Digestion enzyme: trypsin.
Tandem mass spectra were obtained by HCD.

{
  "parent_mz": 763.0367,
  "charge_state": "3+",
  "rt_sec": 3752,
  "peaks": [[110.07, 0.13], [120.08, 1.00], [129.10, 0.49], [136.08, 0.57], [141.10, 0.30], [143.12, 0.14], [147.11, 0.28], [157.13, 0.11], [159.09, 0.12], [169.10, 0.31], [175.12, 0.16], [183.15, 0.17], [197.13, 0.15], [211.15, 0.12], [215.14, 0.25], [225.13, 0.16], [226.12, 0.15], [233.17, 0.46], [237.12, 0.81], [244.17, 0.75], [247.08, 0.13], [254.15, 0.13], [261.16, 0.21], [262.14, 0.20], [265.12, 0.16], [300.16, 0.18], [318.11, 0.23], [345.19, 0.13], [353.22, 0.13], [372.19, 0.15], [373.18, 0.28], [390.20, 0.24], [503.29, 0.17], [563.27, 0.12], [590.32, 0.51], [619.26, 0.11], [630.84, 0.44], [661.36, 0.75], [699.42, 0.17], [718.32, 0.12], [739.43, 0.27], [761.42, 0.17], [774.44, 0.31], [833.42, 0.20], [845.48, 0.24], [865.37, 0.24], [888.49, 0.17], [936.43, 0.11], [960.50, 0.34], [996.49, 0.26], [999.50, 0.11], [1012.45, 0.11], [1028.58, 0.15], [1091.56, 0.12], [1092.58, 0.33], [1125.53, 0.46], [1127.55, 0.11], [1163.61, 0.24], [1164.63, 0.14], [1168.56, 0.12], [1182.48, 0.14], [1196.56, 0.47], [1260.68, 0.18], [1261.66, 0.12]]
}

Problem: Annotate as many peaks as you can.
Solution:
  120.08 immonium F
  129.10 y1-H2O
  136.08 immonium Y
  147.11 y1
  233.17 a2
  237.12 TY-CO internal
  247.08 MD internal
  261.16 b2
  262.14 y2
  265.12 TY internal
  300.16 DAL internal
  318.11 AMD internal
  372.19 y3-H2O
  373.18 y3-NH3
  390.20 y3
  503.29 y4
  563.27 b9^2
  590.32 y5
  661.36 y6
  774.44 y7
  833.42 b7
  845.48 y8
  960.50 y9
  996.49 b8
  1091.56 y10
  1125.53 b9
  1168.56 a10
  1196.56 b10

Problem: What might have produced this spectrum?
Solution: LFADRETYEAMDALASIQDK 99%

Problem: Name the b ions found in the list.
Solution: b2, b7, b8, b9 and b10.

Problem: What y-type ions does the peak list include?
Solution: y1, y2, y3, y4, y5, y6, y7, y8, y9 and y10.

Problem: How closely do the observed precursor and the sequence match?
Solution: Taking 763.0352 as the calculated m/z, the error equals +1.9 ppm.